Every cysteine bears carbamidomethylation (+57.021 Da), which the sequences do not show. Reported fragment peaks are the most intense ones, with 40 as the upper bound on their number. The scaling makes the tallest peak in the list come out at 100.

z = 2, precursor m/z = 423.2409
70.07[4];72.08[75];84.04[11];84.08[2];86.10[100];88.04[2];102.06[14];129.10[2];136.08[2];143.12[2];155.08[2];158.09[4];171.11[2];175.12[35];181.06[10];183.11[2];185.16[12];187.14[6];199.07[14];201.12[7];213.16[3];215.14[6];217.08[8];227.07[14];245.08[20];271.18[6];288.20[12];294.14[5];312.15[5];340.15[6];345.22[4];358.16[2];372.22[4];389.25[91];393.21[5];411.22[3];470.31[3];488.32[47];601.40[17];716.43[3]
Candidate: EDLVTLR (99%)
Molecular formula: C36H64N10O13
Theoretical neutral mass: 844.4654 Da
Mass error: +2.1 ppm
Explained intensity: 89%
Precursor neutral mass: 844.467 Da
Residues the ladder does not order: none
Fragment annotation:
175.12	y1
288.20	y2
389.25	y3
488.32	y4
601.40	y5
716.43	y6
245.08	b2
358.16	b3
158.09	y1-NH3
271.18	y2-NH3
372.22	y3-NH3
470.31	y4-H2O
227.07	b2-H2O
340.15	b3-H2O
102.06	a1
217.08	a2
183.11	VT-H2O internal
185.16	LV-CO internal
187.14	TL-CO internal
201.12	VT internal
213.16	LV internal
215.14	TL internal
72.08	V immonium
84.04	E-H2O immonium
86.10	L/I immonium
88.04	D immonium

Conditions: This sample is of Roseburia intestinalis L1-82 origin. Conditions of this sample: strain: L1-82; genome: PRJNA30005; medium: YCFA with 0.5% glucose; time: mid-exponential phase. Peptides were generated by digestion with trypsin. For these measurements the instrument was Q Exactive and fragmentation was done by HCD.